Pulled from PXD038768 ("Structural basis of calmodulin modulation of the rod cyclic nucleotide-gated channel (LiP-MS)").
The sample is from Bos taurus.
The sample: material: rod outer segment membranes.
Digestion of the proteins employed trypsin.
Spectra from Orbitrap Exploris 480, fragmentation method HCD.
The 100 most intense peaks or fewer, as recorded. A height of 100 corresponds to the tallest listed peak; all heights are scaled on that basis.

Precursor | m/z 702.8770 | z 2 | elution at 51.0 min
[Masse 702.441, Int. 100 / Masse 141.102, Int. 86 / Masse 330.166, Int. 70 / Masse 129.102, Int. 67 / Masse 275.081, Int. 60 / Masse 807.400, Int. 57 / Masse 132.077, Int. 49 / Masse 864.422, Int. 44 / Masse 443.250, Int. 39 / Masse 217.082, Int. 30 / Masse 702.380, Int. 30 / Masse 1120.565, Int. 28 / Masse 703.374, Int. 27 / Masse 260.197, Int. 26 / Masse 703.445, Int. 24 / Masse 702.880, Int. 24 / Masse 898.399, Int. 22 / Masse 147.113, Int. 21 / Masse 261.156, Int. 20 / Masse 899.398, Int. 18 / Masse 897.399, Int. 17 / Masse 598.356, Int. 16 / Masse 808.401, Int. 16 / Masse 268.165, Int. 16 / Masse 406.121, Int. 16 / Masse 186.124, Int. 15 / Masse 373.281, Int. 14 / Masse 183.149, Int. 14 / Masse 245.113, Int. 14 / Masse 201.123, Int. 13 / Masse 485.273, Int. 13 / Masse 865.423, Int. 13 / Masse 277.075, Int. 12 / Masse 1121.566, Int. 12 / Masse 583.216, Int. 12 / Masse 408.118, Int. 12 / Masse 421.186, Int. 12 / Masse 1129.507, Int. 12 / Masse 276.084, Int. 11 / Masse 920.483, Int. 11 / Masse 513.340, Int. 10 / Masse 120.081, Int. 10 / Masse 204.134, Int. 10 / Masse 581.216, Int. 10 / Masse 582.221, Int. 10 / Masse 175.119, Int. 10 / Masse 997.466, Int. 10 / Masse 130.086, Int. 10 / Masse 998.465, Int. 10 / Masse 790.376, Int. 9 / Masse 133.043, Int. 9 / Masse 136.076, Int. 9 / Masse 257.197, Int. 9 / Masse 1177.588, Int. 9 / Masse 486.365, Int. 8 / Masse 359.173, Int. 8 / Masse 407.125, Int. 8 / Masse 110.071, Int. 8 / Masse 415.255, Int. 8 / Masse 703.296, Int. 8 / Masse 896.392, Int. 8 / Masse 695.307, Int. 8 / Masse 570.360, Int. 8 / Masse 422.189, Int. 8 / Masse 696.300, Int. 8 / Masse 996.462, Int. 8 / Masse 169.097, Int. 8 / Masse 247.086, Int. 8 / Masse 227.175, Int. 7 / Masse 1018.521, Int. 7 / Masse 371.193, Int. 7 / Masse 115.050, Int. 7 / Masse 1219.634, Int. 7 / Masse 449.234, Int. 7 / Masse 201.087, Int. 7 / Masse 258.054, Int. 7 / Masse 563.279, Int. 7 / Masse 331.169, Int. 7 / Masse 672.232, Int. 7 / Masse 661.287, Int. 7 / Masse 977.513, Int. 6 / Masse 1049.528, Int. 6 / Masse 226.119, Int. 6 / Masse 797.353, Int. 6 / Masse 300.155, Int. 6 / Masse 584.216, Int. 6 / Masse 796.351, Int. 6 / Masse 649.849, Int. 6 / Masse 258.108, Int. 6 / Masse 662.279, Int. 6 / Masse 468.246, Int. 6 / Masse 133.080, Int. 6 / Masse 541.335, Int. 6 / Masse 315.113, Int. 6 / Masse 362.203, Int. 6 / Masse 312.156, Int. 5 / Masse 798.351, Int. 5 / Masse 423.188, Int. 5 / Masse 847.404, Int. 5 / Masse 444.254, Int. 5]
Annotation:
129.102 y1-H2O
807.400 y7
1120.565 y10
702.880 precursor^2
147.113 y1
261.156 y2
598.356 b5
808.401 y7+i
268.165 b2-NH3
186.124 b1
485.273 b4
1121.566 y10+i
920.483 y8
120.081 imm. F
130.086 y1-NH3
790.376 y7-NH3
257.197 a2
359.173 internal PFN
570.360 a5
1219.634 y11
449.234 y4
563.279 y5
1049.528 y9
300.155 internal VAE
468.246 b4-NH3
362.203 y3
Best match: [Carbamidomethyl]-KVAEIPFNSTNK 75%; else K[Carbamidomethyl]VAEIPFNSTNK 15%
The peaks do not settle the modification site.
Neutral mass: 1403.739 Da